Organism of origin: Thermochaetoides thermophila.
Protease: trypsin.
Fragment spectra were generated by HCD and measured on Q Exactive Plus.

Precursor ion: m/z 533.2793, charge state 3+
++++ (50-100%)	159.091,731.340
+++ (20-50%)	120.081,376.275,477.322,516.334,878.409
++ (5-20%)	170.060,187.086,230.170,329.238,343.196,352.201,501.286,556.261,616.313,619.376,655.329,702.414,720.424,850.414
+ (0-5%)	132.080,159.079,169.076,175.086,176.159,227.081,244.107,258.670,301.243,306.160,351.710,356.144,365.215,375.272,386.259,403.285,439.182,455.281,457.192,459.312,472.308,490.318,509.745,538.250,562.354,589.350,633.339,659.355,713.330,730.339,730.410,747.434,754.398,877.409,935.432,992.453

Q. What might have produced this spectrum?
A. (tmt)-VGDDDFWGTK(tmt) (near certain)

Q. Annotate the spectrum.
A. 120.081 (imm F), 159.091 (imm W), 230.170 (intact tag), 244.107 (internal-WG), 258.670 (y3-18^2), 301.243 (a1), 329.238 (b1), 351.710 (y4-18^2), 352.201 (y4-17^2), 376.275 (y1), 386.259 (b2), 459.312 (y2-18), 477.322 (y2), 501.286 (b3), 516.334 (y3-18), 616.313 (b4), 702.414 (y4-18), 713.330 (b5-18), 720.424 (y4), 731.340 (b5), 850.414 (a6), 878.409 (b6)

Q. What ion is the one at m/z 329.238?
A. Assignment for m/z 329.238: b1, i.e. the first residue (V), charge 1+.

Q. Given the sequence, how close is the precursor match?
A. Against the calculated m/z of 533.2803, the error is -1.8 ppm.

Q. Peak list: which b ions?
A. b1, b2, b3, b4, b5 and b6.

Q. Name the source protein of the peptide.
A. lytic cellulose monooxygenase (C4-dehydrogenating) (CTHT_0022130, G0S408, Chaetomium thermophilum), residues 137 to 146.